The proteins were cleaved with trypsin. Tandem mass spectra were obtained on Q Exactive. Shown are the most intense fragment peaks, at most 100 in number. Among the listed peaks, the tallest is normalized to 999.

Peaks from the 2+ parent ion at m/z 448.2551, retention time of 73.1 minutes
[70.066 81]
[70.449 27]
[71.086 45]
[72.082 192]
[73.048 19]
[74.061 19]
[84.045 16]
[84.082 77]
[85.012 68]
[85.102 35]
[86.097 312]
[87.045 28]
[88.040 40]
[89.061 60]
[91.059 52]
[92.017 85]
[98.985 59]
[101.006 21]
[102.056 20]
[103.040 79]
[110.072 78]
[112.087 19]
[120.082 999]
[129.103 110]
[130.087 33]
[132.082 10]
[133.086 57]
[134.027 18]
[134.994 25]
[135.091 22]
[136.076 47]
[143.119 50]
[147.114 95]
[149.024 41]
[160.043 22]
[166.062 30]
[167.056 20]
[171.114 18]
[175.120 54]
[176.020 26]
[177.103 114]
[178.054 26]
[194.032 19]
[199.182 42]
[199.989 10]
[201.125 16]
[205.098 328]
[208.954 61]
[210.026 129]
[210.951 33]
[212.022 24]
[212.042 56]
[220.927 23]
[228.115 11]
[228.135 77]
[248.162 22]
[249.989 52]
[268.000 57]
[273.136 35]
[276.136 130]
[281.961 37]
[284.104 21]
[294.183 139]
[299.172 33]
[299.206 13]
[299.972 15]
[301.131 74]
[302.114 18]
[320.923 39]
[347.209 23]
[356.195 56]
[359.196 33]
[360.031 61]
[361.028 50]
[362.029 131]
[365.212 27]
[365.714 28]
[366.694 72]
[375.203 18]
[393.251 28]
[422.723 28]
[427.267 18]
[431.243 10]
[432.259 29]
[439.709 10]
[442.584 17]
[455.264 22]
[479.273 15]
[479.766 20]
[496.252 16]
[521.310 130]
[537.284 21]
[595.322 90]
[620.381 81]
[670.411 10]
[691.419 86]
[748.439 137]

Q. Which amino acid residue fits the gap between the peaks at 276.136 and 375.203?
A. The residue mass of valine (V) is 99.068, which matches the gap of 99.067.

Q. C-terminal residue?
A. Lysine, written K.

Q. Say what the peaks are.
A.
  147.114 y1 +K
  294.183 y2 +F
  393.251 y3 +V
  521.310 y5 +GA
  620.381 y6 +V
  691.419 y7 +A
  748.439 y8 +G
  205.098 b2 +FG
  276.136 b3 +A
  375.203 b4 +V
  129.103 y1-18
  130.087 y1-17
  177.103 a2
  347.209 a4
  143.119 internal-AV-28
  171.114 internal-AV
  228.135 internal-GAV
  299.172 internal-AVGA
  72.082 immonium V
  84.082 immonium K-17
  120.082 immonium F

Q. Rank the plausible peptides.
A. FGAVGAVFK
Posterior probability: 99%